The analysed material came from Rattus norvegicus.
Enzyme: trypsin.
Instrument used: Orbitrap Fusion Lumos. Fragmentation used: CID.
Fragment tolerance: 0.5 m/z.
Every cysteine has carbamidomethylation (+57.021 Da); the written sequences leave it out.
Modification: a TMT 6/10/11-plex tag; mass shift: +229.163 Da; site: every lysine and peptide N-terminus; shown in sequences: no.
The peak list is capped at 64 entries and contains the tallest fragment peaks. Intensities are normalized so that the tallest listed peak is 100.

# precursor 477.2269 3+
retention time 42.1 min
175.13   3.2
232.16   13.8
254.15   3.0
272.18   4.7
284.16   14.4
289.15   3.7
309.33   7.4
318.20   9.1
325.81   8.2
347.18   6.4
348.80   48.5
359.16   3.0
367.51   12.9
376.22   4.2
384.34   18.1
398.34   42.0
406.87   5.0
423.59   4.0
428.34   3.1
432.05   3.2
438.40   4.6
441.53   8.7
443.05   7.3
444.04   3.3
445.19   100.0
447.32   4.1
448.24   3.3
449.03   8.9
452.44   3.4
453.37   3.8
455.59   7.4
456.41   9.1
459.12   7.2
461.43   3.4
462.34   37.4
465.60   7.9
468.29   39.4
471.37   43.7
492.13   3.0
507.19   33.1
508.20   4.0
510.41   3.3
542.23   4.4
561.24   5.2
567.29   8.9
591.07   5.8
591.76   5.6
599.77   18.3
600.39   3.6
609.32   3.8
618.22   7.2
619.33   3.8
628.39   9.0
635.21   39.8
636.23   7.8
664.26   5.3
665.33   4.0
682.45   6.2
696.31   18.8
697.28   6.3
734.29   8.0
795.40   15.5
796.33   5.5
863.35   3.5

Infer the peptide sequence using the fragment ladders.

With m/z 477.2269 and charge 3+, the precursor has a neutral mass of 1428.659 Da.

From the C-terminus, the y series, with water plus one proton (19.018) as its origin:
y1 175.13: +156.11 = R
y2 232.16: +57.03 = G
y3 347.18: +115.02 = D
y4 507.19: +160.01 = C(+57.02)
y5 635.21: +128.02 = Q
y6 734.29: +99.08 = V
y7 863.35: +129.06 = E
Last y -> MH+ (whole peptide): 566.32 = a stretch that the mass alone does not identify

Start at 1.007 (a proton) and follow the b series from the N-terminus:
b2 438.40: +437.39 = maybe A + H, after taking off the terminal +229.16; order not shown
b3 567.29: +128.89 = E
b4 696.31: +129.02 = E
b5 795.40: +99.09 = V

Combined: <437.39>EEVQCDGR. These steps give only the mass of each gap.

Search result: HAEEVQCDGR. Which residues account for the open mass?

437.39: [TMT6plex]-HA, 437.259 by calculation
The whole peptide comes to 1428.662 Da, against 1428.659 measured.

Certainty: 0.99
Peaks accounted for:
y1 175.13
y2 232.16
y3 347.18
y4 507.19
y5 635.21
y5++ 318.20
y6 734.29
y6++ 367.51
y7 863.35
b2 438.40
b3 567.29
b3++ 284.16
b4 696.31
b4++ 348.80
b5 795.40
b5++ 398.34
b6++ 462.34
b7++ 542.23
b8++ 599.77
b9++ 628.39
parent-H2O+++ 471.37
y4 13C 508.20
y5 13C 636.23
b4 13C 697.28
b5 13C 796.33